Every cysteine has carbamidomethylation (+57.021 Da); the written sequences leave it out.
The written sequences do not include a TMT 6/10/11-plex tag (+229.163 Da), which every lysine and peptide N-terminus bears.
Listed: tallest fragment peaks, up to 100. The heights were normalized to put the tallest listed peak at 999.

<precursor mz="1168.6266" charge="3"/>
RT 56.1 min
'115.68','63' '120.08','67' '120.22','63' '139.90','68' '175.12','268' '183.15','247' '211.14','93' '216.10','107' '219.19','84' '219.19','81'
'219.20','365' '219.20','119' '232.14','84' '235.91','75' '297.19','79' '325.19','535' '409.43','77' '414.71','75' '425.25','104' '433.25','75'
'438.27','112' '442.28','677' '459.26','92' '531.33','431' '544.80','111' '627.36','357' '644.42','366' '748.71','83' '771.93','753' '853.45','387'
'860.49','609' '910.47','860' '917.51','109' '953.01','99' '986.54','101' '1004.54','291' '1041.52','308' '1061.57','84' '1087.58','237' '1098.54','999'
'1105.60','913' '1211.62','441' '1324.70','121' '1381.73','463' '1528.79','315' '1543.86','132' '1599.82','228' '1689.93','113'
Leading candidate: STLITDGSTPINLFNTAFGLLGMGPEGQPLGR, probability 0.99
PTMs: only the fixed ones
Formula: C153[13C]4H252N39[15N]O48S
Calculated mass: 3502.8333 Da
Matched intensity: 79%
Bonds covered: 20 of 31
Protein: Major vault protein (MVP, Q14764)
Position in protein: 829-860
Protein's organism: Homo sapiens
Fragment ions: 1098.54 is y11 | 1105.60 is b9 | 910.47 is y9 | 442.28 is y4 | 860.49 is b6 | 325.19 is int. PIN | 1381.73 is y14 | 1211.62 is y12 | 531.33 is b3 | 853.45 is y8 | 644.42 is b4 | 627.36 is y6 | 1528.79 is y15 | 1041.52 is y10 | 1004.54 is b8 | 175.12 is y1 | 183.15 is int. PI-CO | 1087.58 is b9-H2O | 1599.82 is y16 | 1324.70 is y13 | 1689.93 is b14 | 438.27 is int. PINL | 917.51 is b7 | 216.10 is int. NT | 425.25 is y4-NH3 | 986.54 is b8-H2O | 211.14 is int. PI | 232.14 is y2 | 120.08 is imm(F)

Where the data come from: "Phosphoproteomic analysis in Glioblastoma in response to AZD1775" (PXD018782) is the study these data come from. Material from Homo sapiens was analysed. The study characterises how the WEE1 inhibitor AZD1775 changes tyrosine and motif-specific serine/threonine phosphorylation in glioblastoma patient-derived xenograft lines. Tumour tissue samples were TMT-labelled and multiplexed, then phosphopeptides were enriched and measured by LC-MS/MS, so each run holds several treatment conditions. Urea lysis, DTT/iodoacetamide, trypsin digestion, C18 desalting, TMT6/TMT10 (or TMT5) labelling; phosphotyrosine immunoprecipitation plus Fe-NTA spin column enrichment (supernatant kept); nanoLC on Agilent 1200 with Q Exactive/HF data-dependent acquisition. Proteolysis was carried out with trypsin. Spectra were acquired by HCD fragmentation.